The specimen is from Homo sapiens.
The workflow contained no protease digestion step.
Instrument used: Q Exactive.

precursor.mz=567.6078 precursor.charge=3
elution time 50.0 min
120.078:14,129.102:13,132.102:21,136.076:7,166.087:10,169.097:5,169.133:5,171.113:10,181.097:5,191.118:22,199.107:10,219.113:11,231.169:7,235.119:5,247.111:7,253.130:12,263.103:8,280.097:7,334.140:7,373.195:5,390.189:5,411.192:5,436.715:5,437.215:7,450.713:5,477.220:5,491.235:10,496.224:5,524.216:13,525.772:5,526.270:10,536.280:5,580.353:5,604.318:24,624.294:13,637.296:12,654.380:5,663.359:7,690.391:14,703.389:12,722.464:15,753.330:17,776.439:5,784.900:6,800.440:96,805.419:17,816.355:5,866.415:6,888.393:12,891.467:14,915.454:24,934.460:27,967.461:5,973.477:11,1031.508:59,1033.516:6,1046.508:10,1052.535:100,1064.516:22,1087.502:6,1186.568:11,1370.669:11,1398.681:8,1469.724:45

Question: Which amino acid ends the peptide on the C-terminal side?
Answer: H, that is, histidine.

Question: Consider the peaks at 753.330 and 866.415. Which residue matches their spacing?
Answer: Difference 113.085, in line with leucine or isoleucine (L/I) (residue mass 113.084).

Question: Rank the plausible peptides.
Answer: VM(+15.99)NYLPTLEFSHPH
ID confidence: almost certain

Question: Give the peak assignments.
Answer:
- y2, 253.130
- y3, 390.189
- y4, 477.220
- y5, 624.294
- y6, 753.330
- y7, 866.415
- y8, 967.461
- y9, 1064.516
- b2, 247.111
- b4, 524.216
- b5, 637.296
- y2-H2O, 235.119
- y9-H2O, 1046.508
- a2, 219.113
- a4, 496.224
- immonium F, 120.078
- immonium Y, 136.076